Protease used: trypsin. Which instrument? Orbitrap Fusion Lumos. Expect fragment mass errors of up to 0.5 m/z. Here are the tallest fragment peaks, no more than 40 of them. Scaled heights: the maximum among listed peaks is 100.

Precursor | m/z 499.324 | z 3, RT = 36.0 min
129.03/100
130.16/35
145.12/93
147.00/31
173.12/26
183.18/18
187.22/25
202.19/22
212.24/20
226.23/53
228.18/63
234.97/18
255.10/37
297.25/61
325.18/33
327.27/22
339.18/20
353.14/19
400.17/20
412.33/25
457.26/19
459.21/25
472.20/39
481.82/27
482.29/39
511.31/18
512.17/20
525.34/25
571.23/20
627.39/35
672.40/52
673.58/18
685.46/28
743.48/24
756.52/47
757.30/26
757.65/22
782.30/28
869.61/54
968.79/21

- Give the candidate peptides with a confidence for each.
  TALNKVLALLNVVK
Match confidence: 0.99
Other possibilities: -

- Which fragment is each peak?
  129.03: y1-H2O, 145.12: a2, 228.18: y2-H2O, 869.61: y8, 756.52: y7, 627.39: b6, 147.00: y1, 685.46: y6, 173.12: b2, 459.21: y4, 327.27: y3-H2O, 968.79: y9, 400.17: b4, 511.31: b5-NH3